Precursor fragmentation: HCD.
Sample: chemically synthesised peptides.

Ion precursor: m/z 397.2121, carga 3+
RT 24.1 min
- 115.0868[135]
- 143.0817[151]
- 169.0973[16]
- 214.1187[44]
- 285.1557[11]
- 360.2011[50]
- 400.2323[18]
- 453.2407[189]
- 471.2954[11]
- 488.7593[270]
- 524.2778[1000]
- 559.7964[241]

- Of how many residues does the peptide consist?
  The peptide has 11 residues.

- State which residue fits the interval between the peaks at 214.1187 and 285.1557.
  The interval measures 71.0370 and matches alanine (A), residue mass 71.0371.

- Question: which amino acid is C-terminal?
  R, that is, arginine.

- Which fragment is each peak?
  a2 = 115.0868; b2 = 143.0817; PA internal = 169.0973; b3 = 214.1187; b4 = 285.1557; y6(2+) = 360.2011; y4 = 400.2323; y7(2+) = 453.2407; y8(2+) = 488.7593; y9(2+) = 524.2778; y10(2+) = 559.7964

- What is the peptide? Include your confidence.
  AAAAWYRPAGR
Estimated confidence: very high, 99%

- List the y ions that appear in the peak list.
  y4, y6, y7, y8, y9 and y10.

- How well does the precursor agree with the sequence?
  The calculated m/z comes out at 397.2124, for an error of -0.6 ppm.

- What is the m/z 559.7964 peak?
  Peak at m/z 559.7964, assigned y10(2+): the last 10 residues (AAAWYRPAGR), charge 2+.